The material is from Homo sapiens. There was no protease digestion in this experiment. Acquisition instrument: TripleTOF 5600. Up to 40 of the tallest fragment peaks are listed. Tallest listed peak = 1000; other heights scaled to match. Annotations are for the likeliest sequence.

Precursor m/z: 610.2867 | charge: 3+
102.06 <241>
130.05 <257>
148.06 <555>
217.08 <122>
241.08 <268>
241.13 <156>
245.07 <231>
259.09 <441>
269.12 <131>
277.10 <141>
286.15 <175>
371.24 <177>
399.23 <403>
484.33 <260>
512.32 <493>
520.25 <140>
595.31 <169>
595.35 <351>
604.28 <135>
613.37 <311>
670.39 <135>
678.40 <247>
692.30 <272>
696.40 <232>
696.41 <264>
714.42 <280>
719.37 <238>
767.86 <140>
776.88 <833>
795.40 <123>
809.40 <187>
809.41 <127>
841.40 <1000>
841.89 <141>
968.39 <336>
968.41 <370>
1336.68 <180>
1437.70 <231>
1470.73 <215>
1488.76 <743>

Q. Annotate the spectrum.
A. y1 +E at 148.06; y2 +E at 277.10; y8 at 968.39; b2 +RE at 286.15; b3 +L at 399.23; b4 +L at 512.32; b5 +T at 613.37; b6 +T at 714.42; b10^2 at 595.31; b11 +F at 1336.68; b12 +T at 1437.70; b12^2 at 719.37; b13^2 +D at 776.88; b14^2 +E at 841.40; y1-H2O at 130.05; y2-H2O at 259.09; b2-NH3 at 269.12; b5-H2O at 595.35; b6-H2O at 696.40; b13-CH4SO at 1488.76; b13-H2O^2 at 767.86; a3 at 371.24; a4 at 484.33; p-H2O^3 at 604.28; int. TD at 217.08; int. DE at 245.07; int. DRFT at 520.25; E immonium at 102.06; b14^2 isotope at 841.89

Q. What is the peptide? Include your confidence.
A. RELLTTM[+15.9949]GDRFTDEE
Confidence in the match: very strong

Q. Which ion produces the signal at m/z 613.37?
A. m/z 613.37 is assigned as b5, that is, the first 5 residues (RELLT), charge 1+.